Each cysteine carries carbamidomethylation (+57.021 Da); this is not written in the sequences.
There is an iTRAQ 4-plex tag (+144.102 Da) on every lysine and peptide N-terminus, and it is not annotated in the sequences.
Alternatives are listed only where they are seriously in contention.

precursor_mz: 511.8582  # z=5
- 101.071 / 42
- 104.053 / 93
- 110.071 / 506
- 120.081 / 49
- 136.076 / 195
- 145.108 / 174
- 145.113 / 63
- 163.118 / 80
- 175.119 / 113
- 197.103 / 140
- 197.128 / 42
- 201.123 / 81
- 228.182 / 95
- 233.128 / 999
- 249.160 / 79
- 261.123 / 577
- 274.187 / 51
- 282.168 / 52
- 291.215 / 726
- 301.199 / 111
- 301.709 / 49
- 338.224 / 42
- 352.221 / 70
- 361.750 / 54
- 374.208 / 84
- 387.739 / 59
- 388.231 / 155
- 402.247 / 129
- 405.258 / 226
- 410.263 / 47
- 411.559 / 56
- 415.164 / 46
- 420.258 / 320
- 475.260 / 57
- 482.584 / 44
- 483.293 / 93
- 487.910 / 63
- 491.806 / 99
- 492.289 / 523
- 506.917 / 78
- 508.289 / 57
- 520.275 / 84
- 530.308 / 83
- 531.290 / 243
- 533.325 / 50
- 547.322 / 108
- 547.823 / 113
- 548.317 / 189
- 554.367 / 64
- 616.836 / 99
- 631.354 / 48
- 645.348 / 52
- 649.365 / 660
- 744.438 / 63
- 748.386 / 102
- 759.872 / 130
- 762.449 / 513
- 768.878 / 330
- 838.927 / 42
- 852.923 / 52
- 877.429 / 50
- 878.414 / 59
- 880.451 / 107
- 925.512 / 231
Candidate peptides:
- HTHIDKPDCSGPAMDISNK (confidence 99%)
Formula: C99[13C]9H175N30[15N]3O34S2; Mass error: -3.4 ppm; Matched intensity: 34%; Source protein: Transmembrane 9 superfamily member 2 (Tm9sf2, P58021); Position in protein: 241-259; Organism: Mus musculus; Measured neutral mass: 2554.255 Da; Stretches of unproven order: T2-H3, I4-D5, K6-D8, C9-G11, P12-A13, M14-I16
Annotation: 291.215 y1+, 492.289 y3+, 110.071 H immonium, 768.878 b11++, 405.258 y2+, 145.108 whole tag, 388.231 y2-NH3+, 759.872 b11-H2O++, 748.386 b5+, 616.836 b8++, 104.053 M immonium, 520.275 b3+, 475.260 y3-NH3+, 411.559 b8+++, 282.168 b1+, 852.923 b13++, 274.187 y1-NH3+, 415.164 int. PAMD

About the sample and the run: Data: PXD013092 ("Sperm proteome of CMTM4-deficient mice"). The analysed material came from Mus musculus. Sample details: material: sperm; itraq mix: Cmtm4 knockout and wild type. The proteins were cleaved with trypsin. The data come from Q Exactive.